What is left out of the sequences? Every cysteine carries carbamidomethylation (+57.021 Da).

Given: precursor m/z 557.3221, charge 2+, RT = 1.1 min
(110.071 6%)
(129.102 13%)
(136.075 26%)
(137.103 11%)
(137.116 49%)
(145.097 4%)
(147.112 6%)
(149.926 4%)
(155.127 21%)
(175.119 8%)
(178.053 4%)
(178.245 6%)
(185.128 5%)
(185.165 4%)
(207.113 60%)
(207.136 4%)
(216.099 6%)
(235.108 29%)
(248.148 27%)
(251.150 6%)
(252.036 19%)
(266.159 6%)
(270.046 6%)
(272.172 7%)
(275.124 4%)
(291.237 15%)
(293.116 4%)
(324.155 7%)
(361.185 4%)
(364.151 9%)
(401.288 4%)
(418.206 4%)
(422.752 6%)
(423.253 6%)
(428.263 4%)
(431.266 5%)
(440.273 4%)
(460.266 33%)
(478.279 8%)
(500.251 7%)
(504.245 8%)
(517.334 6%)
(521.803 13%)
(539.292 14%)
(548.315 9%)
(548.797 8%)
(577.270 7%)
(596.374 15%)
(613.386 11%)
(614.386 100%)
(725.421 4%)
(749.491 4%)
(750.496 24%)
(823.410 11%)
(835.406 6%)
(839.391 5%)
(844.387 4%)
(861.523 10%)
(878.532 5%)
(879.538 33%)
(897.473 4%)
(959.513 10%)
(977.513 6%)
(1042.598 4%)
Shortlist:
  AYEK(+8.01)PPEK(+8.01)K(+8.01) (0.99)
Formula: C32[13C]18H80N6[15N]6O15; Calculated monoisotopic mass: 1112.6292 Da; Precursor mass error: +0.4 ppm; Backbone bonds with an ion: 7 of 8; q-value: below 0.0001; Species: Homo sapiens
Labelled peaks:
- 136.08: Y immonium
- 137.12: y1-H2O
- 155.13: y1
- 207.11: a2
- 235.11: b2
- 248.15: internal EK(+8.01)-H2O
- 266.16: internal EK(+8.01)
- 291.24: y2
- 293.12: internal YE
- 324.16: internal PPE
- 364.15: b3
- 431.27: y7-H2O++
- 440.27: y7++
- 460.27: internal EK(+8.01)PP
- 517.33: y4
- 521.80: y8++
- 548.32: precursor-H2O++
- 596.37: y5-H2O
- 614.39: y5
- 750.50: y6
- 823.41: b7
- 861.52: y7-H2O
- 879.54: y7
- 959.51: b8
- 1042.60: y8

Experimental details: Biological source: Homo sapiens. Protein cleavage by trypsin. Mass spectrometer Orbitrap Fusion Lumos, fragmentation HCD.